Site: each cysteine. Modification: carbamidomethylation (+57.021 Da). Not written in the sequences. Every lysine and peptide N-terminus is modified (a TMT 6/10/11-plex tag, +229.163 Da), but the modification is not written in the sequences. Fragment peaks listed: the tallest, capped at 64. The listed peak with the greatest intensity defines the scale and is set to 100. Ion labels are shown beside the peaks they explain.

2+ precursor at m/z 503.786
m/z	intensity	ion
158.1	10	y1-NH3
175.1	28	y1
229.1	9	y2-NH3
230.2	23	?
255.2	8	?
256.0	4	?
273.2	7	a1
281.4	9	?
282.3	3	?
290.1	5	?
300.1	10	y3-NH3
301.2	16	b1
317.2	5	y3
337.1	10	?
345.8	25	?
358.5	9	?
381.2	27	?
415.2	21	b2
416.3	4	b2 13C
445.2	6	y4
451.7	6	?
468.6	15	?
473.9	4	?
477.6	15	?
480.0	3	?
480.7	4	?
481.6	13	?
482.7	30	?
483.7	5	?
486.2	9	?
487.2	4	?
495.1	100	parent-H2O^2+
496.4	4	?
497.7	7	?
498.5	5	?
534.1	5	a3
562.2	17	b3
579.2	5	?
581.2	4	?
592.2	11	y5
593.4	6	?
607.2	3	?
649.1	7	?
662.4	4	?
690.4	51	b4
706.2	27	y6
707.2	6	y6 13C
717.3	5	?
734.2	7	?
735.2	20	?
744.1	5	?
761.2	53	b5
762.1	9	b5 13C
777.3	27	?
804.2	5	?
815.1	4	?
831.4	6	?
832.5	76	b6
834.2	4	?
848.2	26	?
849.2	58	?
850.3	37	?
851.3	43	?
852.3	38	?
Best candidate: ANFQAAR [0.99]
Mods: only the fixed ones; Formula: C41[13C]4H72N13[15N]O12; Calculated monoisotopic mass: 1005.5559 Da; Intensity explained: 46%; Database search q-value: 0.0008; Species: Mus musculus; Residues whose order the peaks leave open: none

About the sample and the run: The sample material stems from Mus musculus. Digested with trypsin. Fragmentation was done with CID. MS2 resolution: low (0.5 m/z tolerance).